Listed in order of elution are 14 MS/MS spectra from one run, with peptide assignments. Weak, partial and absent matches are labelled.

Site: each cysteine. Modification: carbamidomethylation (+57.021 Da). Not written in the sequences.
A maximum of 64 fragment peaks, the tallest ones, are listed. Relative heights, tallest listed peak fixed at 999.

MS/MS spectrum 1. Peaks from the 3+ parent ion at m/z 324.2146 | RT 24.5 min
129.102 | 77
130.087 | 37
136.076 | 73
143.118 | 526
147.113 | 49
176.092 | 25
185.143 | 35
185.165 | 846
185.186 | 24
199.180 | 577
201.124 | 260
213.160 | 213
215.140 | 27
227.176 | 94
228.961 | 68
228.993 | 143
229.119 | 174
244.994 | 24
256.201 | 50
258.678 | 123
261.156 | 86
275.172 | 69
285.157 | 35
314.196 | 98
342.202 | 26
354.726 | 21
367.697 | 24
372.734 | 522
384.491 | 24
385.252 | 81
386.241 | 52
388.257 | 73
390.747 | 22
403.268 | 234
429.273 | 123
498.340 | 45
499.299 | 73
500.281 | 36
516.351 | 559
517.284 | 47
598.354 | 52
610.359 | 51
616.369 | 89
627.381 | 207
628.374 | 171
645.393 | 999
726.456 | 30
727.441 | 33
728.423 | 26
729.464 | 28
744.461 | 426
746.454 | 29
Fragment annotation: [(147.113, "y1 +K"), (261.156, "y2 +N"), (403.268, "y3 +K[+14.0157]"), (516.351, "y4 +I"), (258.678, "y4(2+)"), (645.393, "y5 +E"), (744.461, "y6 +V"), (372.734, "y6(2+)"), (429.273, "y7(2+) +I"), (227.176, "b2 +II"), (129.102, "y1-H2O"), (130.087, "y1-NH3"), (386.241, "y3-NH3"), (498.340, "y4-H2O"), (627.381, "y5-H2O"), (628.374, "y5-NH3"), (314.196, "y5-H2O(2+)"), (726.456, "y6-H2O"), (727.441, "y6-NH3"), (199.180, "a2"), (185.165, "internal IV-CO"), (201.124, "internal VE-CO"), (213.160, "internal IV"), (229.119, "internal VE"), (256.201, "internal IK[+14.0157]"), (342.202, "internal IVE")]
Match: IIVEIK[+14.0157]NK
Assignment confidence: probable, 85%
Lower-ranked matches: nothing close
PTMs: methylation on K6; Monoisotopic mass: 969.6223 Da; Cleavages seen: 7 of 7; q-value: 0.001

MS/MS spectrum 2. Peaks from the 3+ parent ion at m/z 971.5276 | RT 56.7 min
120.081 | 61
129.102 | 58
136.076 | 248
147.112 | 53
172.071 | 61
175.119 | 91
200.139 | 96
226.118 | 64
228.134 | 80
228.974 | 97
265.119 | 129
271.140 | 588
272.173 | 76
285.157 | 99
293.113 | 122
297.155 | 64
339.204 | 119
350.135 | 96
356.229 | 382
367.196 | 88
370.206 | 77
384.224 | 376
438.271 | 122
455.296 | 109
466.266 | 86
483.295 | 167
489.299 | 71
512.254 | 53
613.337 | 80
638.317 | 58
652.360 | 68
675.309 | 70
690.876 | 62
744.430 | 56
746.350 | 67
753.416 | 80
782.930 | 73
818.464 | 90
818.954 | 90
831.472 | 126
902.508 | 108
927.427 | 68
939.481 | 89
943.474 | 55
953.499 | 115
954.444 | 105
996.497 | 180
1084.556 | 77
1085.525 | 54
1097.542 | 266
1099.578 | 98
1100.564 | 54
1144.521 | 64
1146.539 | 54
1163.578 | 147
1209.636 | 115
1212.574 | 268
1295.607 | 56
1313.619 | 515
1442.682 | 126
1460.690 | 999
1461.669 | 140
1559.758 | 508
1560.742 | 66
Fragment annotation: [(175.119, "y1 +R"), (744.430, "y8"), (831.472, "y9 +S"), (902.508, "y10 +A"), (1163.578, "y12 +NM[+15.9949]"), (996.497, "y20(2+)"), (690.876, "b12(2+)"), (782.930, "b14(2+) +LA"), (818.464, "b15(2+) +A"), (1084.556, "b20(2+)"), (1099.578, "y12-CH4SO"), (1146.539, "y12-NH3")]
Match: KRPIVVVQSEDELAAINM[+15.9949]ASGAALTGVR at M+1
Assignment confidence: probable, 90%
Lower-ranked matches: nothing close
PTMs: oxidation on M18; Monoisotopic mass: 2910.5597 Da; Cleavages seen: 9 of 27; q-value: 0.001

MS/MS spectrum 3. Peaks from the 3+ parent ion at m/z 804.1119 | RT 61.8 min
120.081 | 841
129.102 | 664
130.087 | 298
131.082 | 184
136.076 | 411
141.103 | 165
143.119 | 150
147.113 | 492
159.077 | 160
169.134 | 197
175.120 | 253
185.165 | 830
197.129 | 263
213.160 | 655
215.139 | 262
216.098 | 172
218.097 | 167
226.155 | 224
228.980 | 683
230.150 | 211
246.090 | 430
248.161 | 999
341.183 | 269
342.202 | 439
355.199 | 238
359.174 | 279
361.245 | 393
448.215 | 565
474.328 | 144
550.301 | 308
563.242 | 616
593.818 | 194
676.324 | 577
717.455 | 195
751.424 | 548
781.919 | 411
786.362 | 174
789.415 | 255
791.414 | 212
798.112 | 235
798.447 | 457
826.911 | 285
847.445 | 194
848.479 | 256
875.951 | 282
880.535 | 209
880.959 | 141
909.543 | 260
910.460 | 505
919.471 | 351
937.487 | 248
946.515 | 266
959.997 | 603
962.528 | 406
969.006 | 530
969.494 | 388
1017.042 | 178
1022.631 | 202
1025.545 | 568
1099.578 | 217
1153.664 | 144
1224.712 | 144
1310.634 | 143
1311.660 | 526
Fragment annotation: [(147.113, "y1 +K"), (248.161, "y2 +T"), (361.245, "y3 +I"), (474.328, "y4 +I"), (717.455, "y7 +GSV"), (848.479, "y8 +M"), (962.528, "y9 +N"), (1099.578, "y10 +H"), (550.301, "y10(2+)"), (593.818, "y11(2+) +S"), (751.424, "y21(3+)"), (159.077, "b2 +GT"), (355.199, "b4 +PV"), (909.543, "b9"), (1022.631, "b10 +L"), (1153.664, "b11 +M"), (1224.712, "b12 +A"), (781.919, "b15(2+) +SHN"), (847.445, "b16(2+) +M"), (875.951, "b17(2+) +G"), (919.471, "b18(2+) +S"), (969.006, "b19(2+) +V"), (1025.545, "b20(2+) +I"), (129.102, "y1-H2O"), (130.087, "y1-NH3"), (230.150, "y2-H2O"), (910.460, "b18-H2O(2+)"), (959.997, "b19-H2O(2+)"), (1017.042, "b20-NH3(2+)"), (131.082, "a2"), (798.112, "precursor-H2O(3+)"), (798.447, "precursor-NH3(3+)"), (169.134, "internal PV-CO"), (185.165, "internal VI-CO"), (197.129, "internal PV"), (213.160, "internal VI"), (215.139, "internal IT"), (218.097, "internal NM-CO"), (246.090, "internal NM"), (342.202, "internal VEL")]
Match: GTPVIK[+14.0157]AVELMASHNMGSVIITK
Assignment confidence: favoured, 65%
Lower-ranked matches: GTPVIKAVE[+14.0157]LMASHNMGSVIITK (outside chance, 20%)
These differ only in where the modification sits.

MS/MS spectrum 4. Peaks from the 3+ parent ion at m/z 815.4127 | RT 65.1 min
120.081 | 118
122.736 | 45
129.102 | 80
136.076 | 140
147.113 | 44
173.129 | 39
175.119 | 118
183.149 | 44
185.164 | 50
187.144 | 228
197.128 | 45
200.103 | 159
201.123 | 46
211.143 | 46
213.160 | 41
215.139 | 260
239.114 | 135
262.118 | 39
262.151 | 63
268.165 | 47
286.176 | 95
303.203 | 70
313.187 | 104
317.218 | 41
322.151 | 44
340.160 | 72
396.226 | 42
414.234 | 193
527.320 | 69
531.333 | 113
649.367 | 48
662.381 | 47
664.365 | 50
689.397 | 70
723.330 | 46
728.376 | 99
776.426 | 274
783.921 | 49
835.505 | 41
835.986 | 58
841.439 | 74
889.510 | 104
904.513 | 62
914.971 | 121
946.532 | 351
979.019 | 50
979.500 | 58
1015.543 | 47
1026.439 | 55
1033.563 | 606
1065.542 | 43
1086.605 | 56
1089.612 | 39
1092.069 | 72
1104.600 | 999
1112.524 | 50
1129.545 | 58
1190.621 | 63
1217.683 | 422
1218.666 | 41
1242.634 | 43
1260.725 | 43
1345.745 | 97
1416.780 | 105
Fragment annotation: [(147.113, "y1 +K"), (317.218, "y3 +GL"), (723.330, "y7"), (1026.439, "y10 +DTS"), (201.123, "b2 +IS"), (1190.621, "b11"), (1416.780, "b13 +LL"), (129.102, "y1-H2O"), (414.234, "y4-H2O"), (173.129, "a2"), (120.081, "Imm-F"), (136.076, "Imm-Y")]
Match: ISTATGFHYIVLLDTSGSM[+15.9949]DGLK at M+2
Assignment confidence: uncertain, 50%
Lower-ranked matches: nothing close

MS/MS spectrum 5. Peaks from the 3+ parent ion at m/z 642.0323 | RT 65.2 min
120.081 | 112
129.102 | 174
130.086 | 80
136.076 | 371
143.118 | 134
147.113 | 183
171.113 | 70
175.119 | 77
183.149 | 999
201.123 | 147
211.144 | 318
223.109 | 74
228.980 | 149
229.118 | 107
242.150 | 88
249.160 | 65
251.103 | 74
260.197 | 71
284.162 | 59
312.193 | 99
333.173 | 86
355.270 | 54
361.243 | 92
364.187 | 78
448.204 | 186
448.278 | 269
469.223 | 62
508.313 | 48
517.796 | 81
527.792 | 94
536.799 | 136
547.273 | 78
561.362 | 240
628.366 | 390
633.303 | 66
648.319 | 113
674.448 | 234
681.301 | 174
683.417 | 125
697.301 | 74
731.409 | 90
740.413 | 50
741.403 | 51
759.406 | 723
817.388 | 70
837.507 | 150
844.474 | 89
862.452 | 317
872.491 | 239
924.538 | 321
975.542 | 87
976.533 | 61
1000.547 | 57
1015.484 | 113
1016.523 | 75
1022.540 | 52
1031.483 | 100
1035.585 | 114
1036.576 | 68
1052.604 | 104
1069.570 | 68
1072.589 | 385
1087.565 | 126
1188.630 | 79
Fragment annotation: [(147.113, "y1 +K"), (260.197, "y2 +L"), (361.243, "y3 +T"), (448.278, "y4 +S"), (561.362, "y5 +I"), (674.448, "y6 +L"), (837.507, "y7 +Y"), (924.538, "y8 +S"), (1052.604, "y9 +Q"), (355.270, "b3 +K[+14.0157]VL"), (628.366, "b6 +SEG"), (759.406, "b7 +M"), (872.491, "b8 +L"), (1000.547, "b9 +Q"), (1087.565, "b10 +S"), (129.102, "y1-H2O"), (130.086, "y1-NH3"), (1035.585, "y9-NH3"), (517.796, "y9-H2O(2+)"), (741.403, "b7-H2O"), (1069.570, "b10-H2O"), (731.409, "a7"), (201.123, "internal LS"), (223.109, "internal SY-CO"), (242.150, "internal LQ"), (251.103, "internal SY"), (364.187, "internal SYL"), (136.076, "Imm-Y")]
Match: K[+14.0157]VLSEGMLQSYLISTLK
Assignment confidence: probable, 85%
Lower-ranked matches: nothing close
PTMs: methylation on K1; Monoisotopic mass: 1923.0751 Da; Cleavages seen: 12 of 16; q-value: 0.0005

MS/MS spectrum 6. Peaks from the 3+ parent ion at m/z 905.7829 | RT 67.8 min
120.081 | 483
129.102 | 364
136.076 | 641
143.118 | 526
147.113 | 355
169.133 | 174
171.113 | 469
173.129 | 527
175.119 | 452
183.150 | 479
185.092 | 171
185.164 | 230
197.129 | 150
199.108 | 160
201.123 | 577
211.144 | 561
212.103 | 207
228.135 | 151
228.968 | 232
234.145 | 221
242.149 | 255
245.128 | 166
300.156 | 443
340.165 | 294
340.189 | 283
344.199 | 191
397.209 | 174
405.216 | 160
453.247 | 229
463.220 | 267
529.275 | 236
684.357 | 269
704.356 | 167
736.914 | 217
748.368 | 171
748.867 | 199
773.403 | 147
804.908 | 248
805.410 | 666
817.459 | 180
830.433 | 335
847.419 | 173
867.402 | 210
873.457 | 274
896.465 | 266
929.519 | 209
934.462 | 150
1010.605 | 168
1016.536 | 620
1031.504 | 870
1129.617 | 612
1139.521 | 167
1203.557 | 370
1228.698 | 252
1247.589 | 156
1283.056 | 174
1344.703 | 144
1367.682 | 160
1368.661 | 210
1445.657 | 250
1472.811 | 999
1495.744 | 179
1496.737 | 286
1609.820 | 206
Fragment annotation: [(147.113, "y1 +K"), (234.145, "y2 +S"), (397.209, "y3 +Y"), (199.108, "y3(2+)"), (684.357, "y6 +SSL"), (847.419, "y7 +Y"), (934.462, "y8 +S"), (1031.504, "y9 +P"), (1203.557, "y11 +GD"), (1445.657, "y13 +NQ"), (171.113, "b2 +GL"), (300.156, "b3 +E"), (463.220, "b4 +Y"), (704.356, "b6 +IQ"), (129.102, "y1-H2O"), (143.118, "a2"), (340.165, "internal PNQ"), (405.216, "internal YIQ"), (453.247, "internal QLPN"), (136.076, "Imm-Y")]
Match: GLEYIQLPNQINQGDPSYSSLYSK at M+1
Assignment confidence: secure, 98%
Lower-ranked matches: nothing close
PTMs: none; Monoisotopic mass: 2713.3235 Da; Cleavages seen: 13 of 23; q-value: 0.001

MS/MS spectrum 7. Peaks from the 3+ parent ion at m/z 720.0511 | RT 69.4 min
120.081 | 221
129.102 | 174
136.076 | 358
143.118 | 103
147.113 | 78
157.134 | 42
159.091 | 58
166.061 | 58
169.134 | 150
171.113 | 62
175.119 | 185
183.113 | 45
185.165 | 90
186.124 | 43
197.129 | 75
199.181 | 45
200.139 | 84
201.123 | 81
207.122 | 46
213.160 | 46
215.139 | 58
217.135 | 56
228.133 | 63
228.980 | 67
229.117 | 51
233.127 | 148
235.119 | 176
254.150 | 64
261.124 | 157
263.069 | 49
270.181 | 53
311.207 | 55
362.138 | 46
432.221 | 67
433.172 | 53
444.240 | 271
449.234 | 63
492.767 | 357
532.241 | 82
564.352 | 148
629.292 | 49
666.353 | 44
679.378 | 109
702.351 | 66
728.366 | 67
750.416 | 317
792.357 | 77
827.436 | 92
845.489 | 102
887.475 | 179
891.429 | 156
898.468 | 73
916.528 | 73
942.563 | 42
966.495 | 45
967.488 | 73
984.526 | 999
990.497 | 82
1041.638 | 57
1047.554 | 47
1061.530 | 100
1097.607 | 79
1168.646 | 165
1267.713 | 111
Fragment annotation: [(175.119, "y1 +R"), (564.352, "y4 +LYL"), (679.378, "y5 +D"), (750.416, "y6 +A"), (887.475, "y7 +H"), (444.240, "y7(2+)"), (984.526, "y8 +P"), (492.767, "y8(2+)"), (1097.607, "y9 +I"), (1168.646, "y10 +A"), (261.124, "b2 +YP"), (233.127, "a2"), (143.118, "internal GL-CO"), (169.134, "internal PV-CO"), (171.113, "internal GL"), (185.165, "internal VI-CO"), (197.129, "internal PV"), (201.123, "internal DL-CO"), (213.160, "internal VI"), (229.117, "internal DL"), (235.119, "internal PH"), (254.150, "internal PVG"), (270.181, "internal VGL"), (136.076, "Imm-Y")]
Match: YPVGLMDVIAIPHADLYLR at M+2
Assignment confidence: probable, 90%
Lower-ranked matches: nothing close
PTMs: none; Monoisotopic mass: 2155.1500 Da; Cleavages seen: 9 of 18; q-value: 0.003

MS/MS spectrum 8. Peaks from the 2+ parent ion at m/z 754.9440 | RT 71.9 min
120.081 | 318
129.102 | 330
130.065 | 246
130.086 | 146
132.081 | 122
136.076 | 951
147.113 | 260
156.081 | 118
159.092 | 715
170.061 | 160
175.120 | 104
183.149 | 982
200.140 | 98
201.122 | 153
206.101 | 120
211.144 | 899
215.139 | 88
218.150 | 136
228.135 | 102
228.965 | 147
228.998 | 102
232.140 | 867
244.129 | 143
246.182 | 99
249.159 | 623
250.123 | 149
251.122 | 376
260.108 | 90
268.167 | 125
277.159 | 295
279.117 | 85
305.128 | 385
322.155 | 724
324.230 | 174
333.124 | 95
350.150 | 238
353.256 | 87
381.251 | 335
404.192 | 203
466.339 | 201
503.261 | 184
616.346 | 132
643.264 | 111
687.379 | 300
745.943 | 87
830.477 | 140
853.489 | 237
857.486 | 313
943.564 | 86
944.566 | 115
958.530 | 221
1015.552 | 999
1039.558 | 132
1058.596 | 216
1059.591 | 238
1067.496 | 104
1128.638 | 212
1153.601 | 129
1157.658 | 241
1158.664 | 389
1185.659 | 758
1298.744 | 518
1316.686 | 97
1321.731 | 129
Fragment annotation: [(175.120, "y1 +R"), (232.140, "y2 +G"), (404.192, "y4 +GD"), (503.261, "y5 +V"), (616.346, "y6 +I"), (687.379, "y7 +A"), (857.486, "y9 +GI"), (958.530, "y10 +T"), (1015.552, "y11 +G"), (1128.638, "y12 +L"), (1185.659, "y13 +G"), (1298.744, "y14 +L"), (211.144, "b2 +PL"), (324.230, "b3 +L"), (381.251, "b4 +G"), (183.149, "a2"), (353.256, "a4"), (745.943, "precursor-H2O(2+)"), (228.135, "internal GLG")]
Match: PLLGLGTGIAIVGDGR
Assignment confidence: secure, 99%
Lower-ranked matches: nothing close
PTMs: none; Monoisotopic mass: 1507.8722 Da; Cleavages seen: 12 of 15; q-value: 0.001

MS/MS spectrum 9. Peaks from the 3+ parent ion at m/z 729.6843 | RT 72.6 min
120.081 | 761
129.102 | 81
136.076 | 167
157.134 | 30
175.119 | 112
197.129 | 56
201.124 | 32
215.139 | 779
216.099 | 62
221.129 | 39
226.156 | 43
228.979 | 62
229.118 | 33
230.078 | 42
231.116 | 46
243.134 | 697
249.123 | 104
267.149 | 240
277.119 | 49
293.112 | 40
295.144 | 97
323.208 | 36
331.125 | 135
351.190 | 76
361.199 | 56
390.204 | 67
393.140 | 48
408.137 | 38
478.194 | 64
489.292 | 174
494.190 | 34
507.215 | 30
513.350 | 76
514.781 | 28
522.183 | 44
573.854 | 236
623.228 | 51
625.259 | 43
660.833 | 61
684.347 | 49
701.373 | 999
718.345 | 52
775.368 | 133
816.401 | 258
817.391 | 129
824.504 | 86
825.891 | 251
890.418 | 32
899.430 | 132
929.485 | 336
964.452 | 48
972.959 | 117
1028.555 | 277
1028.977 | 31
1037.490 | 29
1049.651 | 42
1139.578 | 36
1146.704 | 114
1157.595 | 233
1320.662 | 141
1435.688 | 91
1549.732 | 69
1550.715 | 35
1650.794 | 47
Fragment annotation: none
Match: none found

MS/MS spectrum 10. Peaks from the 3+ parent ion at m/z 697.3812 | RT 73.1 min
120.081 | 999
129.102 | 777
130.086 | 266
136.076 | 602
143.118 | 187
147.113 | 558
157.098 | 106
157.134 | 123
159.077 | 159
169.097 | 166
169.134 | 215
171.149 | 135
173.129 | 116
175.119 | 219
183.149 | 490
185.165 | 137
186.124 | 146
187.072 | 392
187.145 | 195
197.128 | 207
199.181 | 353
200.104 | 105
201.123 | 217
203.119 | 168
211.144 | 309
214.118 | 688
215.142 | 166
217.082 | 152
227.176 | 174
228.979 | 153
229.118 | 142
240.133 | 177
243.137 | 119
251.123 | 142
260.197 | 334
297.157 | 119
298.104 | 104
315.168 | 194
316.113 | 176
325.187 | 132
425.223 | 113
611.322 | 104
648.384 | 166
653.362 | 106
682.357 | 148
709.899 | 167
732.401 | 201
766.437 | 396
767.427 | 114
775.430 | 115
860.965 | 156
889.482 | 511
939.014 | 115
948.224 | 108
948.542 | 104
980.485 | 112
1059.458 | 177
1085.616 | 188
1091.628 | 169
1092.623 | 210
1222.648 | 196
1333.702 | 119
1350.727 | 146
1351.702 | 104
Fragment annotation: none
Match: no peptide assigned

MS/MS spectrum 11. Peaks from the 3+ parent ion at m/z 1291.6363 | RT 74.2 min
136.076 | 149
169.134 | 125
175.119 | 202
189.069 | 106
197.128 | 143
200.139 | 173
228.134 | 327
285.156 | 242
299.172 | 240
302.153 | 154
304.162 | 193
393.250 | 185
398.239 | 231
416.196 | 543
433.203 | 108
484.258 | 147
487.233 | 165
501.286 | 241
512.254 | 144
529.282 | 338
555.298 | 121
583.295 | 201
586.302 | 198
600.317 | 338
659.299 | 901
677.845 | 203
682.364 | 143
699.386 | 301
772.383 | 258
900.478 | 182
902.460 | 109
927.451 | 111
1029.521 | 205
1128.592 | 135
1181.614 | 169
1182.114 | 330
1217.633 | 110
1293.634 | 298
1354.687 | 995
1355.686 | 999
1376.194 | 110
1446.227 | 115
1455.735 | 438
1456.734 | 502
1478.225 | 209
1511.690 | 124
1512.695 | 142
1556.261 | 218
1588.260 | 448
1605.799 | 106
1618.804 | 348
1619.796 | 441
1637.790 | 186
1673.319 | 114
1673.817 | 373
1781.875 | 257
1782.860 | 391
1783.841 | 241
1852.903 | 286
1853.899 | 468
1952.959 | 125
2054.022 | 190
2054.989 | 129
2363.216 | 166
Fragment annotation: none
Match: no peptide assigned

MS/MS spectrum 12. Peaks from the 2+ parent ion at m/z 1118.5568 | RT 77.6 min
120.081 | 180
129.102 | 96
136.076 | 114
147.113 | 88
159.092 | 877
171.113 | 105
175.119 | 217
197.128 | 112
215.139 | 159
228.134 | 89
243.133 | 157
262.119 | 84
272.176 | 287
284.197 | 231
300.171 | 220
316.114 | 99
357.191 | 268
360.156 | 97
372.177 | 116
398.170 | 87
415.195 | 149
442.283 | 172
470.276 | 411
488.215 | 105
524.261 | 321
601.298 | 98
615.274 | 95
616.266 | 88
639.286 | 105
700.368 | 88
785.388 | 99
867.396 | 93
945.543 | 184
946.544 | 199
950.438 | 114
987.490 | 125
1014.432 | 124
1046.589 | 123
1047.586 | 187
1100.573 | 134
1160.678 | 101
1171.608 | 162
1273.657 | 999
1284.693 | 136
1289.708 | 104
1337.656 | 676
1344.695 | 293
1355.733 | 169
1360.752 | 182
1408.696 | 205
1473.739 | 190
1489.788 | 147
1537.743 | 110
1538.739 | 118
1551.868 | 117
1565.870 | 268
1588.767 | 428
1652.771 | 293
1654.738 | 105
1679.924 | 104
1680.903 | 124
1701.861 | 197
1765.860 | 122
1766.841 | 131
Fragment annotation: [(175.119, "y1 +R"), (524.261, "y3 +YW"), (639.286, "y4 +D"), (867.396, "y6 +EV"), (1014.432, "y7 +M[+15.9949]"), (1337.656, "y10 +PLI"), (1408.696, "y11 +A"), (1537.743, "y12 +E"), (1652.771, "y13 +D"), (1765.860, "y14 +I"), (171.113, "b2 +IG"), (284.197, "b3 +I"), (470.276, "b4 +W"), (950.438, "y7-CH4SO"), (1273.657, "y10-CH4SO"), (1344.695, "y11-CH4SO"), (1473.739, "y12-CH4SO"), (1588.767, "y13-CH4SO"), (442.283, "a4"), (316.114, "internal DEA"), (357.191, "internal GIW"), (415.195, "internal WID"), (136.076, "Imm-Y"), (159.092, "Imm-W"), (1538.739, "y12 isotope")]
Match: IGIWIDEAPLIM[+15.9949]EVDYWR at M+1
Assignment confidence: probable, 90%
Lower-ranked matches: nothing close
PTMs: oxidation on M12; Monoisotopic mass: 2234.1082 Da; Cleavages seen: 12 of 17; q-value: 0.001

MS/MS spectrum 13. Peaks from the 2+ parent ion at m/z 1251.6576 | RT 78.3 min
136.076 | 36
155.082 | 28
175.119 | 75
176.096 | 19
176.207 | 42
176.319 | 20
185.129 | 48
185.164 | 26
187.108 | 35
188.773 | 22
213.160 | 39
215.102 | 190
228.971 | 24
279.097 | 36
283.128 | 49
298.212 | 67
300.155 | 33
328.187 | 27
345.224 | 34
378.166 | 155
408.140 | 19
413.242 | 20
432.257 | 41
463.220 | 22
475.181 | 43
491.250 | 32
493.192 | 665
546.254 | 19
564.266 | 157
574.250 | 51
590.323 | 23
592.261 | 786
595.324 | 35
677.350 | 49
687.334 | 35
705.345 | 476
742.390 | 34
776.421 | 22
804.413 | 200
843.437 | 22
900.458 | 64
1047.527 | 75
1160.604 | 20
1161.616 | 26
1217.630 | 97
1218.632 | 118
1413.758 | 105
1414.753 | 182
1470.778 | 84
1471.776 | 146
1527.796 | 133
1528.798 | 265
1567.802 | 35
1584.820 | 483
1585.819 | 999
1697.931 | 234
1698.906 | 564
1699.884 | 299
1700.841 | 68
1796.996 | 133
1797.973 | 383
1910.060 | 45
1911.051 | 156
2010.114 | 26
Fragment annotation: [(175.119, "y1 +R"), (345.224, "y3 +GL"), (432.257, "y4 +S"), (595.324, "y5 +Y"), (742.390, "y6 +F"), (843.437, "y7 +T"), (900.458, "y8 +G"), (1047.527, "y9 +F"), (1160.604, "y10 +L"), (1217.630, "y11 +G"), (1413.758, "y13 +PV"), (1470.778, "y14 +G"), (1527.796, "y15 +G"), (1584.820, "y16 +G"), (1910.060, "y19 +IVI"), (493.192, "b4"), (592.261, "b5 +V"), (705.345, "b6 +I"), (804.413, "b7 +V"), (1567.802, "y16-NH3"), (475.181, "b4-H2O"), (574.250, "b5-H2O"), (687.334, "b6-H2O"), (564.266, "a5"), (677.350, "a6"), (776.421, "a7"), (155.082, "internal GP"), (185.164, "internal VI-CO"), (213.160, "internal VI"), (136.076, "Imm-Y"), (1161.616, "y10 isotope"), (1218.632, "y11 isotope"), (1414.753, "y13 isotope"), (1471.776, "y14 isotope"), (1528.798, "y15 isotope"), (1585.819, "y16 isotope"), (1911.051, "y19 isotope")]
Match: AEYEVIVIGGGPVGLFGTFYSGLR at M+1
Assignment confidence: secure, 99%
Lower-ranked matches: nothing close
PTMs: none; Monoisotopic mass: 2500.3002 Da; Cleavages seen: 18 of 23; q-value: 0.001

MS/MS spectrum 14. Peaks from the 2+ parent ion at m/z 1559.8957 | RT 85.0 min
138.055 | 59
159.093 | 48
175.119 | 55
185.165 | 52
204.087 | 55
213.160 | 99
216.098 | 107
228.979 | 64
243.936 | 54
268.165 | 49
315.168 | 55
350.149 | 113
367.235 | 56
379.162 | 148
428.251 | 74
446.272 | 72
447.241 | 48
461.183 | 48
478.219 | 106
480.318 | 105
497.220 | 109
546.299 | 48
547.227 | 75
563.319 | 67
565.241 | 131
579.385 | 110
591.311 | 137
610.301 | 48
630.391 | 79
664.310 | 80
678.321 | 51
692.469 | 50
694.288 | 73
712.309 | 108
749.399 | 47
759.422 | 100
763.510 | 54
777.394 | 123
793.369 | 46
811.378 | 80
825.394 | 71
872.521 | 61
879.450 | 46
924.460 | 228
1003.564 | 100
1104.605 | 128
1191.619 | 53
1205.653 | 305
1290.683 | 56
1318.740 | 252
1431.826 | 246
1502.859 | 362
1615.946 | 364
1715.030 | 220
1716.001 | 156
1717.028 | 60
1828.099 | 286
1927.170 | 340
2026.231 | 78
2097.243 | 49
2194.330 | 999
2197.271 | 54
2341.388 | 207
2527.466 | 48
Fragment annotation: [(175.119, "y1 +R"), (446.272, "y4 +SLA"), (630.391, "y6 +AL"), (872.521, "y8 +IE"), (1003.564, "y9 +M"), (1104.605, "y10 +T"), (1205.653, "y11 +T"), (1318.740, "y12 +L"), (1431.826, "y13 +L"), (1715.030, "y16 +VIA"), (1828.099, "y17 +L"), (1927.170, "y18 +V"), (2026.231, "y19 +V"), (2097.243, "y20 +A"), (2194.330, "y21 +P"), (2341.388, "y22 +F"), (2527.466, "y23 +W"), (213.160, "b2 +IV"), (428.251, "b4 +SQ"), (591.311, "b5 +Y"), (777.394, "b6 +W"), (924.460, "b7 +F"), (1191.619, "b10 +PAV"), (1290.683, "b11 +V"), (1502.859, "b13 +LV"), (1615.946, "b14 +I"), (185.165, "a2"), (563.319, "a5"), (749.399, "a6"), (216.098, "internal SQ"), (268.165, "internal PAV"), (315.168, "internal VSQ"), (350.149, "internal YW"), (367.235, "internal PAVV"), (379.162, "internal SQY"), (480.318, "internal PAVVL"), (497.220, "internal YWF"), (565.241, "internal SQYW"), (579.385, "internal PAVVLV"), (159.093, "Imm-W")]
Match: IVSQYWFPAVVLVIALLTTMIEALSLAR at M+1
Assignment confidence: secure, 99%
Lower-ranked matches: nothing close
PTMs: none; Monoisotopic mass: 3116.7712 Da; Cleavages seen: 21 of 27; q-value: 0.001

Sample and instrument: Proteolytic enzyme: trypsin. Which instrument and fragmentation? Orbitrap Exploris 480 and HCD.